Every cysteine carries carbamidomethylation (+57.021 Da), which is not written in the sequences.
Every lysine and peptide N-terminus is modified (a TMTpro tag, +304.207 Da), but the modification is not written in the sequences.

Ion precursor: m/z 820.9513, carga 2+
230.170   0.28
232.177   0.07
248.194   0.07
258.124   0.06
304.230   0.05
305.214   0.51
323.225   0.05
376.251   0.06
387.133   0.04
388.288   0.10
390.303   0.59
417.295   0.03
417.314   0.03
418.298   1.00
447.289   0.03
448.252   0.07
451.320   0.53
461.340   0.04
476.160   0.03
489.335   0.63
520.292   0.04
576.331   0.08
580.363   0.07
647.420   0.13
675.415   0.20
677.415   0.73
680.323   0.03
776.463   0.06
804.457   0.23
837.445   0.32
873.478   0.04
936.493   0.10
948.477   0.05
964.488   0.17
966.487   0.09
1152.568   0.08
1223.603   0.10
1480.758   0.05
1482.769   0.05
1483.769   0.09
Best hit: IAWECPEK
Conf.: 0.99
Not ruled out: none
PTMs: only the fixed ones
Elemental formula: C62[13C]14H119N13[15N]4O20S
Calculated monoisotopic mass: 1639.8889 Da
Error: -0.5 ppm
Intensity explained: 83%
Bond coverage: 7 of 7
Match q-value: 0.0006
Protein's organism: Rattus norvegicus
Residues whose order the peaks leave open: none
Fragment annotation: y1 451.320; y2 580.363; y3 677.415; y4 837.445; y5 966.487; y6 1152.568; y7 1223.603; b1 418.298; b2 489.335; b3 675.415; b4 804.457; b5 964.488; y5-H2O 948.477; a1 390.303; a2 461.340; a3 647.420; a4 776.463; a5 936.493; int AW 258.124; int ECP 387.133; int WEC 476.160; tag ion 305.214

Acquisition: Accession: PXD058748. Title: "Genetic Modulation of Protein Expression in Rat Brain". The sample derives from Rattus norvegicus. Experimental condition: material: whole brain. Digestion enzyme: trypsin. MS/MS on Orbitrap Fusion, fragmentation by HCD.